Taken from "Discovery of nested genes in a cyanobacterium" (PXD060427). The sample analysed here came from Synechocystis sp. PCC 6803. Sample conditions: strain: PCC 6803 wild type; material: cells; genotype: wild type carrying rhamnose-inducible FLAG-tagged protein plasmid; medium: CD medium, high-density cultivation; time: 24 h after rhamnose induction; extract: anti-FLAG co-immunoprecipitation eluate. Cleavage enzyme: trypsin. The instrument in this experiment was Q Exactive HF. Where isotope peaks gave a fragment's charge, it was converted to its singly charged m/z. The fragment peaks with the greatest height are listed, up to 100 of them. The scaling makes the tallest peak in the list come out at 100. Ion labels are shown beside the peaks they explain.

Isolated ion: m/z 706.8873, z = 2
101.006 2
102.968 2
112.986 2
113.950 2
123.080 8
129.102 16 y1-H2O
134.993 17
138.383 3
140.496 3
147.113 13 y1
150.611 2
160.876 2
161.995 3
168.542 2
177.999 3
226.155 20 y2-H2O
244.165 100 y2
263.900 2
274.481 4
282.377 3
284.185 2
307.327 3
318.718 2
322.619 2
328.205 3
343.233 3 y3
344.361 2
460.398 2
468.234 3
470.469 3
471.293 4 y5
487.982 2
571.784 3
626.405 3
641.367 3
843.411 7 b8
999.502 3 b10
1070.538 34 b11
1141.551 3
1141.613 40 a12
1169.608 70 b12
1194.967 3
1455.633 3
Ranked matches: {"GGQRVDMVVGAVPK": "90%"}
Elemental formula: C60H105N19O18S | Theoretical neutral mass: 1411.7606 Da | Explained intensity: 75% | Bond coverage: 6 of 13 | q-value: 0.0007 | Species: Synechocystis sp. | Precursor neutral mass: 1411.760 Da